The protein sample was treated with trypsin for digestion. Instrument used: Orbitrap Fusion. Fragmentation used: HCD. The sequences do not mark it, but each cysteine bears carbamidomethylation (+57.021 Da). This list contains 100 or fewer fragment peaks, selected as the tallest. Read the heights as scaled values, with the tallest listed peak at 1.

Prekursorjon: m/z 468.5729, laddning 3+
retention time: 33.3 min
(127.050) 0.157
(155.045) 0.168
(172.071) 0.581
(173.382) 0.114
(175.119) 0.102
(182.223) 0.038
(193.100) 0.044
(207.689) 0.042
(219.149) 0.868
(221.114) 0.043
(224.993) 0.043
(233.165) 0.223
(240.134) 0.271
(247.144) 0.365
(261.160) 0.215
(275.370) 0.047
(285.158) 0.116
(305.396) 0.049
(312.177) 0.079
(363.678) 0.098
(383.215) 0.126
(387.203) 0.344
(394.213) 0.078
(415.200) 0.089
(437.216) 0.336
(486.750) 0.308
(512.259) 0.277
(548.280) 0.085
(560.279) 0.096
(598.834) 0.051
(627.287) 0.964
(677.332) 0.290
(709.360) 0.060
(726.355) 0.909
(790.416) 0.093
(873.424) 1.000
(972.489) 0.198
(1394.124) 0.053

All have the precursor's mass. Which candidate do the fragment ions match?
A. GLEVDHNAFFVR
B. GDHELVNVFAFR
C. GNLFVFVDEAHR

Answer: C
Matched b and y ions stand at 1 for A, 1 for B and 14 for C.

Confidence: almost certain
Identified fragments: 155.045 [b2-NH3]; 172.071 [b2]; 175.119 [y1]; 219.149 [int FV-CO]; 233.165 [int LF-CO]; 247.144 [int FV]; 261.160 [int LF]; 285.158 [b3]; 312.177 [y2]; 363.678 [y6++]; 383.215 [y3]; 394.213 [int FVF]; 415.200 [b4-NH3]; 437.216 [y7++]; 486.750 [y8++]; 512.259 [y4]; 560.279 [y9++]; 627.287 [y5]; 726.355 [y6]; 873.424 [y7]; 972.489 [y8]